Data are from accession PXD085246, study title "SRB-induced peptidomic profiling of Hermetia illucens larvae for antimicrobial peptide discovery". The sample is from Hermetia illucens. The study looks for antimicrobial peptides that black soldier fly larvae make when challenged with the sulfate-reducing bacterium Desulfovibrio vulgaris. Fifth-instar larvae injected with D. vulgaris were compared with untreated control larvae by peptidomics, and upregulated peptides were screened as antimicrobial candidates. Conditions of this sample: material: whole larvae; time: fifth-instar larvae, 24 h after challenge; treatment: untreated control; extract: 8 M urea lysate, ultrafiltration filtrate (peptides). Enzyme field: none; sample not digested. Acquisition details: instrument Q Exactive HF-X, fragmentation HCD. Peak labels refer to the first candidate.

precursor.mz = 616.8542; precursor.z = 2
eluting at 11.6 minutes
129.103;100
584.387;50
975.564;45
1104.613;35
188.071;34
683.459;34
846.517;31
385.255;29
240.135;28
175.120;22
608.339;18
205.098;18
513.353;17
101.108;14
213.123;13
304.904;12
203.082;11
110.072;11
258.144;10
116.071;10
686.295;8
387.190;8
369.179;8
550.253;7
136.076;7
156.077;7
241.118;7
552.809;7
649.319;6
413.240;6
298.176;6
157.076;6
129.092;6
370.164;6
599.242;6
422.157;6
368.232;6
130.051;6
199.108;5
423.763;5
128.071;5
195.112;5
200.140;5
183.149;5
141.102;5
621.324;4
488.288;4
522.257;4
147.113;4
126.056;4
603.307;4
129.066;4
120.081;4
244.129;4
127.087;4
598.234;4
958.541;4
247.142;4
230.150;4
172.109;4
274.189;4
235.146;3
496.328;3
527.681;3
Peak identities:
101.108  a1
136.076  imm. Y
175.120  y1
200.140  internal AK
230.150  a2
240.135  b2-H2O
241.118  b2-NH3
258.144  b2
368.232  y3-NH3
369.179  b3-H2O
370.164  b3-NH3
385.255  y3
387.190  b3
422.157  internal EEY
423.763  y7++
488.288  y8++
496.328  y4-NH3
513.353  y4
522.257  a4
550.253  b4
552.809  y9++
584.387  y5
608.339  parent-NH3++
621.324  a5
649.319  b5
683.459  y6
846.517  y7
958.541  y8-NH3
975.564  y8
1104.613  y9
Candidates:
* KEEYVAKPLR, confident, 99%
Formula: C56H93N15O16 | Precursor mass error: +1.1 ppm | Intensity explained: 57% | Order not fixed by the main ion series: P8-L9